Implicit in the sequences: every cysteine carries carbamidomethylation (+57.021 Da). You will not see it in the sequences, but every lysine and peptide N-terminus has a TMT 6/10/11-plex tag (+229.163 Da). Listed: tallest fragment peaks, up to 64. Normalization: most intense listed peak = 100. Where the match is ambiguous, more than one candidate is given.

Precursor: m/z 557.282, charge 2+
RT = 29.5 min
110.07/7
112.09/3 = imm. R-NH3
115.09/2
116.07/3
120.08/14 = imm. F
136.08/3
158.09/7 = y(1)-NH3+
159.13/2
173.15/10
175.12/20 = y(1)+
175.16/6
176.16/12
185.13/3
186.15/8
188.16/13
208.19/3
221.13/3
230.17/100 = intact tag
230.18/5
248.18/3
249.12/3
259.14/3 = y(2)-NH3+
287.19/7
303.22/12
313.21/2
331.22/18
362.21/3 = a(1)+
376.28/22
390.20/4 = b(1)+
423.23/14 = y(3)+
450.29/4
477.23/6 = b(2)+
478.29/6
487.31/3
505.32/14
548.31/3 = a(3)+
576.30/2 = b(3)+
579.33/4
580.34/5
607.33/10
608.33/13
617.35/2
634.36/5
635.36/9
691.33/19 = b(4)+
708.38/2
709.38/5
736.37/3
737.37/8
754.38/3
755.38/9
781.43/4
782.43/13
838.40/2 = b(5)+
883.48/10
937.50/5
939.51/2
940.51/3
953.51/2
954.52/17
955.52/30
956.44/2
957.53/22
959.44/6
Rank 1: CSVDFTR (99%)
Modifications: only the fixed ones
Theoretical neutral mass: 1112.5487 Da
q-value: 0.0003
Protein match: Leukotriene A-4 hydrolase (LTA4H, P09960)

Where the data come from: Source organism: Homo sapiens. Sample details: run type: fraction series; material: cells; fraction: 3. The digesting enzyme was trypsin. Mass spectrometer Q Exactive HF, fragmentation HCD.